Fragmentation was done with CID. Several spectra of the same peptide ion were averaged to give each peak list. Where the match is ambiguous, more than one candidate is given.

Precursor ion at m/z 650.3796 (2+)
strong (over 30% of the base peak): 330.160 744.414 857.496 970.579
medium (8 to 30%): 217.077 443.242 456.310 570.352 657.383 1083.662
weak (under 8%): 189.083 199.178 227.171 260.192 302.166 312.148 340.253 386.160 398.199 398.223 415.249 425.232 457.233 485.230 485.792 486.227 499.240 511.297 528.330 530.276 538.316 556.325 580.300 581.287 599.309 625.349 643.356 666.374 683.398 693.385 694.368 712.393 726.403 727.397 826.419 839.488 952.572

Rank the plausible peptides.
  SELLLSSNPVLK [0.99]

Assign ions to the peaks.
260.192: y2 +LK
456.310: y4 +PV
570.352: y5 +N
657.383: y6 +S
744.414: y7 +S
857.496: y8 +L
970.579: y9 +L
485.792: y9^2
1083.662: y10 +L
217.077: b2 +SE
330.160: b3 +L
443.242: b4 +L
556.325: b5 +L
643.356: b6 +S
726.403: y7-H2O
839.488: y8-H2O
952.572: y9-H2O
312.148: b3-H2O
425.232: b4-H2O
538.316: b5-H2O
625.349: b6-H2O
826.419: b8-H2O
189.083: a2
302.166: a3
415.249: a4
528.330: a5
199.178: internal LL-CO
227.171: internal LL
340.253: internal LLL
386.160: internal SSNP
398.199: internal SNPV
727.397: y7-H2O+i